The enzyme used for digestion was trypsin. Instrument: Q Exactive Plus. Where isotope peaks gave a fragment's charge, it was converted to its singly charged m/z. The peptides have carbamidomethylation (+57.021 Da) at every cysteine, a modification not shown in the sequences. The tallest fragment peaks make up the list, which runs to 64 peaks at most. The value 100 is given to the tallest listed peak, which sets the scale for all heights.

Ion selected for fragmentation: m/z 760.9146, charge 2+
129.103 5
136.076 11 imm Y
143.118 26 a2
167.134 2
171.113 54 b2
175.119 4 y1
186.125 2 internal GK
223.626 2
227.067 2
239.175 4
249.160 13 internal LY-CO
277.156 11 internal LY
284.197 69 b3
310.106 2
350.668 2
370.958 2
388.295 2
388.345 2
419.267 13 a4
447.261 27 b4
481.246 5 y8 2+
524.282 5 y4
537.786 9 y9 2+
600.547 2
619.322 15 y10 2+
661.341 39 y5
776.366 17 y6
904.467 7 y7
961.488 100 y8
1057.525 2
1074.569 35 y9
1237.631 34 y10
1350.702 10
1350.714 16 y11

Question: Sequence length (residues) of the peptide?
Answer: 13 amino acid residues.

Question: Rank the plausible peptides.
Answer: AVLYIGKDHFTTR (prob. 99%)

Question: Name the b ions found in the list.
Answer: b2, b3 and b4.